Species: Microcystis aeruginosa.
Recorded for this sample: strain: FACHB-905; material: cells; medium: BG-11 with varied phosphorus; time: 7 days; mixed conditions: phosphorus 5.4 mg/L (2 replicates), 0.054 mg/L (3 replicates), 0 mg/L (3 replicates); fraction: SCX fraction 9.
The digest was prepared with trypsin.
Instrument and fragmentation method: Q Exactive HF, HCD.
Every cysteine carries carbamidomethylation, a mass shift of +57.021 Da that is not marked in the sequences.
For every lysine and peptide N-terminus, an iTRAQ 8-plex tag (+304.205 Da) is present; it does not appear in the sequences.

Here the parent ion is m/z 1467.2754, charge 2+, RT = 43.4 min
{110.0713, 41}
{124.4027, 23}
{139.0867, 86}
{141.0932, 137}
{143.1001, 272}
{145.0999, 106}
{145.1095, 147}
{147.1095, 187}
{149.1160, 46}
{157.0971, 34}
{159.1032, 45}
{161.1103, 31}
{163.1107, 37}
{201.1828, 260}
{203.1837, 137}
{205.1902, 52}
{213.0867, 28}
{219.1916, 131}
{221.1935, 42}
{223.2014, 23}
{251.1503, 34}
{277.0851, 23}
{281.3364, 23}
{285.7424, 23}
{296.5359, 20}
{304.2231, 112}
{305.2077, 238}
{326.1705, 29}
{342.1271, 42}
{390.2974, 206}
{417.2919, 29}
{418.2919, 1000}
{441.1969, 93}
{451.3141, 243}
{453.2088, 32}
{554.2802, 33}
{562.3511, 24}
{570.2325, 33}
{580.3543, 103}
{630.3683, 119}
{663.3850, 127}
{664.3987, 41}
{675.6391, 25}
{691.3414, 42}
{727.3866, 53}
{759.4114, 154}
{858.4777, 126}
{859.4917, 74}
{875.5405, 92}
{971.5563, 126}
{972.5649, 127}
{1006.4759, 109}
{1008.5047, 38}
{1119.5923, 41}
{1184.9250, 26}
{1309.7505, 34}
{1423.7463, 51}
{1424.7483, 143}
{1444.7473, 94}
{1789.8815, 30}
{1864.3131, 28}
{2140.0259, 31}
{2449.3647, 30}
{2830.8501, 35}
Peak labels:
| m/z | ion |
|---|---|
| 451.3141 | y1+ |
| 580.3543 | y2+ |
| 727.3866 | y3+ |
| 418.2919 | b1+ |
| 630.3683 | b3+ |
| 759.4114 | b4+ |
| 858.4777 | b5+ |
| 971.5563 | b6+ |
| 1423.7463 | b10+ |
| 875.5405 | y5-CH4SO+ |
| 390.2974 | a1+ |
| 342.1271 | int(PDE) |
| 570.2325 | int(PLDED) |
| 110.0713 | H immonium |
| 305.2077 | whole tag |
| 972.5649 | b6+ iso1 |
| 1424.7483 | b10+ iso1 |
Leading candidate: LPDEVLHSIDPLDEDLVM[Oxidation]EK at M+2 [probable, 90%]
Molecular formula: C115[13C]14H211N29[15N]2O43S | Explained intensity: 48% | Protein: CRISPR-associated protein Csc2 (MAE_30710, B0JKV4) | Residues: 246-265